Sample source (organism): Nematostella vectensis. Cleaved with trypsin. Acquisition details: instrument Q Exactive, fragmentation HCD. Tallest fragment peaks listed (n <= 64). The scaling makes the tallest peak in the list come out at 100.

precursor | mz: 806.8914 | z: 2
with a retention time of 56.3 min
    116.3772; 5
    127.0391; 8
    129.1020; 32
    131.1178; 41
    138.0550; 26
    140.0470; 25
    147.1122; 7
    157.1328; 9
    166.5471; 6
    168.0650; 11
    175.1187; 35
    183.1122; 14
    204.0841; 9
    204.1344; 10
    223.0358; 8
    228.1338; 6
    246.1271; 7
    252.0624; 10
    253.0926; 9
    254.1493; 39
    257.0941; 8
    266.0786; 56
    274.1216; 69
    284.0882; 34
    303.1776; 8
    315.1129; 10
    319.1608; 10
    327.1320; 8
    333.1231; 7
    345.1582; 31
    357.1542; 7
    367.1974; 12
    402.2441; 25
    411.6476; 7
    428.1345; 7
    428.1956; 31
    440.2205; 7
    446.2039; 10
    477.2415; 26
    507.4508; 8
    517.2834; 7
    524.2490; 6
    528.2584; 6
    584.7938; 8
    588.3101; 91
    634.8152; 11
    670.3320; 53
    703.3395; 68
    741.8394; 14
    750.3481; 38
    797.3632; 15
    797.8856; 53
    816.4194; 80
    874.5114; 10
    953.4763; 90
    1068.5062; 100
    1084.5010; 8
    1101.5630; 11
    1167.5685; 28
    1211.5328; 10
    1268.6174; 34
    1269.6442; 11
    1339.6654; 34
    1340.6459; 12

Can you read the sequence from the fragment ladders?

The precursor sits at m/z 806.8914 with charge 2+, so the neutral mass is 1611.768 Da.

Here is the y series, read from the C-terminus and starting from water plus a proton (19.018):
y1 175.1187: +156.1009 = R
y2 303.1776: +128.0589 = Q
y3 402.2441: +99.0665 = V
y(n) 588.3101: +186.0660 = maybe W, or A + D, or E + G; order not shown
y(n) 703.3395: +115.0294 = D
y(n) 816.4194: +113.0799 = L/I
y(n) 953.4763: +137.0569 = H
y(n) 1068.5062: +115.0299 = D
y(n) 1167.5685: +99.0623 = V
y(n) 1268.6174: +101.0489 = T
y(n) 1339.6654: +71.0480 = A
Delta (MH+ - last y): 273.11 = maybe C(+57.02) + L/I, or S + W; order not shown

b series from the N-terminal end, starting value H+ (1.007):
b2 274.1216: +273.1143 = maybe C(+57.02) + L/I, or S + W; order not shown
b3 345.1582: +71.0366 = A
b4 446.2039: +101.0457 = T
b(n) 797.3632: +351.1593 = unidentified residues
b(n) 1211.5328: +414.1696 = unidentified residues
How far from the last b ion to MH+ minus water? 383.23 = unidentified residues

These steps get as far as <273.1143>ATVDHLD<186.0660>VQR, leaving the gaps open. Any L could be I.

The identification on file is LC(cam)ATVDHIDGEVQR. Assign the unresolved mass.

The gap of 273.1143 is LC(cam), calculated 273.115.
The gap of 186.0660 is GE, calculated 186.064.
Its calculated mass is 1611.768 Da, and the precursor gives 1611.768.

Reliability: very strong
Explained peaks:
175.12 → y1
228.13 → internal VQ
246.13 → a2
253.09 → internal DH
274.12 → b2
303.18 → y2
315.11 → internal C(cam)AT-H2O
333.12 → internal C(cam)AT
345.16 → b3
402.24 → y3
428.20 → b4-H2O
446.20 → b4
477.24 → y8^2
588.31 → y5
634.82 → y11^2
670.33 → y12^2
703.34 → y6
741.84 → y13-NH3^2
750.35 → y13^2
797.36 → b7
797.89 → precursor-H2O^2
816.42 → y7
953.48 → y8
1068.51 → y9
1167.57 → y10
1211.53 → b11
1268.62 → y11
1339.67 → y12